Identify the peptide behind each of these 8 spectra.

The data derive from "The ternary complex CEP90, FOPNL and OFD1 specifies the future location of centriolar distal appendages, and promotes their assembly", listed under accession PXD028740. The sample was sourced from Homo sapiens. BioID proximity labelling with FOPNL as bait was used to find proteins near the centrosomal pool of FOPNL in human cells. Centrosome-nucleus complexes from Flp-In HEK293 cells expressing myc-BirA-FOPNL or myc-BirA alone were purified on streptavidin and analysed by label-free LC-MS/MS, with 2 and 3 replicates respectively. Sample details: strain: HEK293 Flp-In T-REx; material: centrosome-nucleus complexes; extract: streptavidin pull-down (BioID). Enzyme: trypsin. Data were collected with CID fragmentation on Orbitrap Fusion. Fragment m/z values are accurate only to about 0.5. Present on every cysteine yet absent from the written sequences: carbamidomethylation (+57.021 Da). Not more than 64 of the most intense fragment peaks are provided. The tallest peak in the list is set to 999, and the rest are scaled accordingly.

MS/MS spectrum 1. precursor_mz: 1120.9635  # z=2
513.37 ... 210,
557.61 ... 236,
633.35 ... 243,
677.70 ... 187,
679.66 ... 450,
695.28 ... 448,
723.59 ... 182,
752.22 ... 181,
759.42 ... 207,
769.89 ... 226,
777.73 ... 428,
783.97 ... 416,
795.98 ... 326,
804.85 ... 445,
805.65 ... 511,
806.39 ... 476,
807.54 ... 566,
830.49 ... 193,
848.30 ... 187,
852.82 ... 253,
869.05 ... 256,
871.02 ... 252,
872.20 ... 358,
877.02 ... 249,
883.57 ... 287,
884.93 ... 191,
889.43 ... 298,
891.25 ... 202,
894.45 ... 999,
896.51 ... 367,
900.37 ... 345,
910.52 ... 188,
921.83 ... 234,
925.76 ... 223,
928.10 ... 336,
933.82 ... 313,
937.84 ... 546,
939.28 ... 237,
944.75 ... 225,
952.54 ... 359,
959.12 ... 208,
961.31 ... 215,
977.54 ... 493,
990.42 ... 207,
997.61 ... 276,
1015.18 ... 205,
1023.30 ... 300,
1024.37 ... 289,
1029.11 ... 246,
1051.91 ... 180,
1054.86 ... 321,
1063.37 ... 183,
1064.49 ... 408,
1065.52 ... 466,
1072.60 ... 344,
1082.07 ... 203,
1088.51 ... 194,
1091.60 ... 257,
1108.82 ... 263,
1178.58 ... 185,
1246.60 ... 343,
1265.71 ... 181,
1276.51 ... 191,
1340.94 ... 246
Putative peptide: DDESDAPCSSLGLSSSGSGDAAR [90%]
Matched intensity: 14%
Protein's organism: Homo sapiens
Measured neutral mass: 2239.912 Da
Assignments: 633.35 -> b6+ or y7+, 807.54 -> y9+, 894.45 -> y10+, 977.54 -> b9+, 1064.49 -> b10+ or y12+

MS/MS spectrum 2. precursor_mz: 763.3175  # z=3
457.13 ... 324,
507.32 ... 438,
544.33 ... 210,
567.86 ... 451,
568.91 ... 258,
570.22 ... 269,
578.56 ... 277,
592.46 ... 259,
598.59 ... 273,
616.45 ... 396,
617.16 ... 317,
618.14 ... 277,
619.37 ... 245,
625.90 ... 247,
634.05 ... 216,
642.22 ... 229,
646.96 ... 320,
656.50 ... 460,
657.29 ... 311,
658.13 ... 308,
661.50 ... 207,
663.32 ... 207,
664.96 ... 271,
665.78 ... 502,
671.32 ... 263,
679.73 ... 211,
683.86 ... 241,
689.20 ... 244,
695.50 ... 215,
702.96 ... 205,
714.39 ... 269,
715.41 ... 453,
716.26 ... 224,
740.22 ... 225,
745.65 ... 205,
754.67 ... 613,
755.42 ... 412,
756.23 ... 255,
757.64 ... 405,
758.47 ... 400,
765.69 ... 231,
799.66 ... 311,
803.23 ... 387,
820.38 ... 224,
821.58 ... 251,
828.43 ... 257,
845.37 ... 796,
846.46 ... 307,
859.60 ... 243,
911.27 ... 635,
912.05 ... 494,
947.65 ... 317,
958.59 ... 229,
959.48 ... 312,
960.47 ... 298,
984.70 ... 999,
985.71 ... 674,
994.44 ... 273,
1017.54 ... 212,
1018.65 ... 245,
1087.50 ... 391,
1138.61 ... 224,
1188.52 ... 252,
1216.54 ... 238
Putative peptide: CCFSEEVTSTELSSGDQSHK [99%]
Matched intensity: 31%
Protein's organism: Homo sapiens
Measured neutral mass: 2286.931 Da
Assignments: 544.33 -> y10++, 592.46 -> b10-H2O++, 665.78 -> b11++, 671.32 -> y6+, 689.20 -> y13++, 757.64 -> prec-H2O+++, 765.69 -> b13++, 803.23 -> y15++, 845.37 -> y8+, 846.46 -> y8+ 13C, 911.27 -> y17++, 958.59 -> y9+, 959.48 -> b17++, 984.70 -> y18++, 1087.50 -> y10+, 1188.52 -> y11+

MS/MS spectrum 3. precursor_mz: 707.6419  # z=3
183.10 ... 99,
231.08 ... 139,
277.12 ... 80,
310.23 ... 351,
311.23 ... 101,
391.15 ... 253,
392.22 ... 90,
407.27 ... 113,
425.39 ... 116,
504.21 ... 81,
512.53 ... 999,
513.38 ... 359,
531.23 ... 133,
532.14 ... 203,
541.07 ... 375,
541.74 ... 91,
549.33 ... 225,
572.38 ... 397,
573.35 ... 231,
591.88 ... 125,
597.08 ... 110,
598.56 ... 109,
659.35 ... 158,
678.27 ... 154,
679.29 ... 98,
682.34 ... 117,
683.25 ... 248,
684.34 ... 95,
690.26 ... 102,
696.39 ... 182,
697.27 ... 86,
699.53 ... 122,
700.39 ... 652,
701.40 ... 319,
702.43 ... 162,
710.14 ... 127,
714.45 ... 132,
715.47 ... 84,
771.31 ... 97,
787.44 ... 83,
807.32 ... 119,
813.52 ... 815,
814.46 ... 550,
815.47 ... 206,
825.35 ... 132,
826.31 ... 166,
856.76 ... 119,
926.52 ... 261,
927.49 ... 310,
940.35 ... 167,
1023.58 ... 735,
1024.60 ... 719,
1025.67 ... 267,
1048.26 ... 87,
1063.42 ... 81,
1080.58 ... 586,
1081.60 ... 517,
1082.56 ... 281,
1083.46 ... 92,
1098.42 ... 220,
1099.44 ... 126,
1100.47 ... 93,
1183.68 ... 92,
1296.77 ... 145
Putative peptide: DDCGTFEDTGPLLQFDYK [99%]
Matched intensity: 59%
Protein's organism: Homo sapiens
Measured neutral mass: 2119.904 Da
Assignments: 231.08 -> b2+, 310.23 -> y2+, 391.15 -> b3+, 392.22 -> b3+ 13C, 407.27 -> y3-H2O+ or y6++, 425.39 -> y3+, 512.53 -> y8++ or b9-H2O++, 531.23 -> b5-H2O+, 541.07 -> y9++, 549.33 -> b5+, 572.38 -> y4+, 598.56 -> b11++, 678.27 -> b6-H2O+, 682.34 -> y5-H2O+, 696.39 -> b6+, 697.27 -> b6+ 13C, 700.39 -> y5+, 701.40 -> y5+ 13C, 807.32 -> b7-H2O+, 813.52 -> y6+, 814.46 -> y6+ 13C, 825.35 -> b7+, 926.52 -> y7+, 940.35 -> b8+, 1023.58 -> y8+, 1080.58 -> y9+, 1098.42 -> b10+, 1099.44 -> b10+ 13C, 1296.77 -> y11+

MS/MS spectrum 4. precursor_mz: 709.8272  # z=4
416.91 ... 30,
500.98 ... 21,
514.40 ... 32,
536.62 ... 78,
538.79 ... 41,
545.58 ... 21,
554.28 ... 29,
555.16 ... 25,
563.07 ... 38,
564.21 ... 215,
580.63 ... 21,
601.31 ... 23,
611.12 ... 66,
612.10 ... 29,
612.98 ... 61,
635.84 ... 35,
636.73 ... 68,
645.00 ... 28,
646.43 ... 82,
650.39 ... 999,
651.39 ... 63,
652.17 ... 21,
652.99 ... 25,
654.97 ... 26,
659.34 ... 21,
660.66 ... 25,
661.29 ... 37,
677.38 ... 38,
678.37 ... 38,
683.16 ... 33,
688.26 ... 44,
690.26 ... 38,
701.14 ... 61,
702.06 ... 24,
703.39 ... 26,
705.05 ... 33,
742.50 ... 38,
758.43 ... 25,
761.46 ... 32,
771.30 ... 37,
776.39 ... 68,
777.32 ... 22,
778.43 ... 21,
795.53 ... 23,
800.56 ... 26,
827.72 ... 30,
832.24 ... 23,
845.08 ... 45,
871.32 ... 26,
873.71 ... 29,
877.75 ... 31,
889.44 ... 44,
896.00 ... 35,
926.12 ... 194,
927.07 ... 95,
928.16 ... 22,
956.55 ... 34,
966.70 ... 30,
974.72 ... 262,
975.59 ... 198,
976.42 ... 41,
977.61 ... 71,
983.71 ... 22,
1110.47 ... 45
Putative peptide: EM(+15.99)LESAVLPPEDMSQSGPSGSHPQGPR [90%]
Matched intensity: 43%
Protein's organism: Homo sapiens
Measured neutral mass: 2835.280 Da
Assignments: 554.28 -> y5+, 646.43 -> y13++, 650.39 -> y19+++, 677.38 -> b6+, 776.39 -> b7+, 777.32 -> b7+ 13C, 889.44 -> b8+, 926.12 -> y18++, 974.72 -> y19++

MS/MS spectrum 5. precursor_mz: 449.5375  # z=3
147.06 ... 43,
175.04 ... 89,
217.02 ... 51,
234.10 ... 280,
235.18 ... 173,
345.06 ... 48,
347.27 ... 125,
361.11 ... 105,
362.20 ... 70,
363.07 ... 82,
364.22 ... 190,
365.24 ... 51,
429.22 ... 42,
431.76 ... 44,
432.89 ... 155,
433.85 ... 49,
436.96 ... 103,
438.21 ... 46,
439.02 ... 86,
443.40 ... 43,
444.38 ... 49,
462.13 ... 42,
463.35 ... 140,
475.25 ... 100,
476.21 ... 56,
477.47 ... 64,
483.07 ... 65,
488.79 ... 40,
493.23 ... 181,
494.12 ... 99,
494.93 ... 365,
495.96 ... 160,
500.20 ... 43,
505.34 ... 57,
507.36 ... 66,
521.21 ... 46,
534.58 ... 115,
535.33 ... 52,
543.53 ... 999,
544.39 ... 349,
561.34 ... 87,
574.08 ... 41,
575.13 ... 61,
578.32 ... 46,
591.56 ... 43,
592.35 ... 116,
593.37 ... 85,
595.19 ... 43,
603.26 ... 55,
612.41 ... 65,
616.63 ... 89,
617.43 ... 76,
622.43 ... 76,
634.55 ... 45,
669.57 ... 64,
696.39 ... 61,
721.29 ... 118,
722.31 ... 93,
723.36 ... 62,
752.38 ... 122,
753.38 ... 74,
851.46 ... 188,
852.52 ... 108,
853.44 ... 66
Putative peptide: NFPHVCVECGK [99%]
Matched intensity: 43%
Protein's organism: Homo sapiens
Measured neutral mass: 1345.591 Da
Assignments: 234.10 -> a2+, 347.27 -> y3-NH3+, 364.22 -> y3+, 365.24 -> y3+ 13C, 475.25 -> y4-H2O+, 493.23 -> y4+, 494.93 -> y8++, 543.53 -> y9++, 578.32 -> b5-NH3+, 592.35 -> y5+, 752.38 -> y6+, 753.38 -> y6+ 13C, 851.46 -> y7+, 852.52 -> y7+ 13C

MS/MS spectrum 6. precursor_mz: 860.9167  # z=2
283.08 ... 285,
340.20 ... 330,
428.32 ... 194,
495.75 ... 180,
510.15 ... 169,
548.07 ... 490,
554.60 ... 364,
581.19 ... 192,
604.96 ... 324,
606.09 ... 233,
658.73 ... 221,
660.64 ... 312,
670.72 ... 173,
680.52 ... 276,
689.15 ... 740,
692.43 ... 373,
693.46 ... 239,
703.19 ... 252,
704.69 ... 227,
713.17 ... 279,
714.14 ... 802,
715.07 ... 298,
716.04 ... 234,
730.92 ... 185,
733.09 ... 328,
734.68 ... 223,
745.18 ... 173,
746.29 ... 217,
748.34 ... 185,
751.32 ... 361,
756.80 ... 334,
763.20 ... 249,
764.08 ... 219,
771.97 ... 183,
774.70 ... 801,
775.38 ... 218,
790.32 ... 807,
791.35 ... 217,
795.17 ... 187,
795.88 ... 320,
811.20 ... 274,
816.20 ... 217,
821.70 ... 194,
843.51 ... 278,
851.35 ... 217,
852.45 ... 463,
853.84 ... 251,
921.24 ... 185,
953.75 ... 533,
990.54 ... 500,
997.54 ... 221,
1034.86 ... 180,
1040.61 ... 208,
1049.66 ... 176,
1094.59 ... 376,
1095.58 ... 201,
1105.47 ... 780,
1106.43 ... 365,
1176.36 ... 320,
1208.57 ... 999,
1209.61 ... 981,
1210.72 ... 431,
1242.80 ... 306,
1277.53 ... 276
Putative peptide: (+42.01)-MGPGQPASTCVHLAPR [90%]
Matched intensity: 16%
Protein's organism: Homo sapiens
Measured neutral mass: 1719.819 Da
Assignments: 604.96 -> y11++, 692.43 -> y6+, 774.70 -> y15++, 851.35 -> b9-H2O+, 953.75 -> y8+, 1040.61 -> y9+, 1208.57 -> y11+

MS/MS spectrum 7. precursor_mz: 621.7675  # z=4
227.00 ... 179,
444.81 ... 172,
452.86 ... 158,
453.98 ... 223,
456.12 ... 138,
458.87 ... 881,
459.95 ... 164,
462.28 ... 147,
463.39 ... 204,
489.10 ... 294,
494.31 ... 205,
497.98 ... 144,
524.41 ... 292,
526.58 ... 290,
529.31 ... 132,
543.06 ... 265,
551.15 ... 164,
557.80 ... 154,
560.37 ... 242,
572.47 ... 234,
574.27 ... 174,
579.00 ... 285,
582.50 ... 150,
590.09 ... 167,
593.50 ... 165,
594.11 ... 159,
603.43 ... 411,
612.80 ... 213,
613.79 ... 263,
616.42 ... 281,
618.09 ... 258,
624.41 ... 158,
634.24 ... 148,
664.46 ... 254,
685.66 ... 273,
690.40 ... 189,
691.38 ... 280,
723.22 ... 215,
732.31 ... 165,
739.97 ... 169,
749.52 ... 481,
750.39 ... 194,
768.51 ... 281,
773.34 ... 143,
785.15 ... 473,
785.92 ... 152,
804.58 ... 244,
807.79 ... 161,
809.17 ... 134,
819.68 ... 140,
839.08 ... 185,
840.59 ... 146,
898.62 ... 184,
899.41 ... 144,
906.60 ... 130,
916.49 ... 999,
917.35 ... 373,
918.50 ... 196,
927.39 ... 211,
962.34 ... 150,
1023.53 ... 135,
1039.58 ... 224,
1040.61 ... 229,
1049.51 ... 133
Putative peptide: HHSWSDSSVGCEQAPEEVSEAR [90%]
Matched intensity: 27%
Protein's organism: Homo sapiens
Measured neutral mass: 2483.041 Da
Assignments: 458.87 -> y8++, 462.28 -> y4+, 690.40 -> y6+, 732.31 -> b6-H2O+, 749.52 -> b13++, 785.15 -> b14++, 916.49 -> y8+, 917.35 -> y8+ 13C, 962.34 -> b17++, 1023.53 -> b9+

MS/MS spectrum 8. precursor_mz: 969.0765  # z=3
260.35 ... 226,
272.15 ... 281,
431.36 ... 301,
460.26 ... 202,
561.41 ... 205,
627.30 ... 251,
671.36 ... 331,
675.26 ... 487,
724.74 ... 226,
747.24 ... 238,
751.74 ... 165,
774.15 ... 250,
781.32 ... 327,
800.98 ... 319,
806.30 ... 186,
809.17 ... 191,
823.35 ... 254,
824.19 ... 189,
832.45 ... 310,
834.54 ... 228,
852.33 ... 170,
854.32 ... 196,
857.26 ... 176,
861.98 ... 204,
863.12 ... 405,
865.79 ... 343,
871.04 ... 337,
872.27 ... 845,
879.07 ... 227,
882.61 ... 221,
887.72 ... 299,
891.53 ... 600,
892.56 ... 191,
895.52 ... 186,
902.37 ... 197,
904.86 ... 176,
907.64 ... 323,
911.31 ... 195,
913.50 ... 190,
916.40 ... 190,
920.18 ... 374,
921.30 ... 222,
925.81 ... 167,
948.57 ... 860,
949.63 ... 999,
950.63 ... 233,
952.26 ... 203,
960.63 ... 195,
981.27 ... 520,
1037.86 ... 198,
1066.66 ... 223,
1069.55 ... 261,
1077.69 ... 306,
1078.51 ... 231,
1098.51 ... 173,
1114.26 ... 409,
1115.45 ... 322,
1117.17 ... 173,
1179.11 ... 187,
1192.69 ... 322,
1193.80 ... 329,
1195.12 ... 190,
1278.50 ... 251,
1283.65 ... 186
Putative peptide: ENEEGDTGNWYSSDEDEGGSSVTSILK [90%]
Matched intensity: 26%
Protein's organism: Homo sapiens
Measured neutral mass: 2904.208 Da
Assignments: 260.35 -> y2+, 460.26 -> y4+, 561.41 -> y5+, 806.30 -> y16++, 832.45 -> b8+, 834.54 -> y8+, 857.26 -> b15++, 887.72 -> y17++, 891.53 -> y9+, 892.56 -> y9+ 13C, 948.57 -> y10+, 1037.86 -> y19++, 1077.69 -> y11+, 1078.51 -> y11+ 13C, 1192.69 -> y12+, 1278.50 -> b11-NH3+